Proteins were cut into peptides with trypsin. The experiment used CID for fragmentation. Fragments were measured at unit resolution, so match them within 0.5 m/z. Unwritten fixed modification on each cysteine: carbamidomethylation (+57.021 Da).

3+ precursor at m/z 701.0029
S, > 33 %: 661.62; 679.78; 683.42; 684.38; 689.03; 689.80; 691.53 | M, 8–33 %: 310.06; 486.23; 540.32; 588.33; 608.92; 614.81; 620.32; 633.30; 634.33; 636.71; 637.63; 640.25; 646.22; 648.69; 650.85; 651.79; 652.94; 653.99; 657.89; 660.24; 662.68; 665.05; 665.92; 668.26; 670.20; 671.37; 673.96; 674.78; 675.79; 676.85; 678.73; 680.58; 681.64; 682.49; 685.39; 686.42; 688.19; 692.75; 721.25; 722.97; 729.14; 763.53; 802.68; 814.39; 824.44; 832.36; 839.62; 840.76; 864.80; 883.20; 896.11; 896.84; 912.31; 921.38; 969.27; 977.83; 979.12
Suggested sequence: LM(ox)TAPAEASTGSSSANWLYK (highly likely)
PTMs: oxidation on M2 | Monoisotopic mass: 2099.9834 Da | Explained intensity: 7% | Bond coverage: 4 of 19 | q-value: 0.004 | Measured neutral mass: 2099.987 Da | Order not fixed by the main ion series: L1-E7, S9-L18
Peak labels: 977.83 is b19²⁺ | 686.42 is y13²⁺ | 310.06 is y2 | 650.85 is y12²⁺